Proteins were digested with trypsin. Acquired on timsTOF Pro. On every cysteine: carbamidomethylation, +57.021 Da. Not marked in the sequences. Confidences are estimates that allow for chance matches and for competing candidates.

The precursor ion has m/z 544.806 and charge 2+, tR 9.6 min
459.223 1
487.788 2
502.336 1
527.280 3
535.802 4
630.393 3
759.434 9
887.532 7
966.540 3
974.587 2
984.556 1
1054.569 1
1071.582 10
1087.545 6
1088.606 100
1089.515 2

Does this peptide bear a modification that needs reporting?
No, none to report.

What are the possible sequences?
- NSKEQTLLR (99%)

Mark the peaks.
502.336 [y4]; 630.393 [y5]; 759.434 [y6]; 887.532 [y7]; 487.788 [y8++]; 459.223 [b4]; 535.802 [precursor-H2O++]; 1088.606 [precursor]

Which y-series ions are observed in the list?
y4, y5, y6, y7 and y8.

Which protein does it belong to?
Xaa-Pro aminopeptidase 2 (XPNPEP2, E1B735), residues 357 to 365.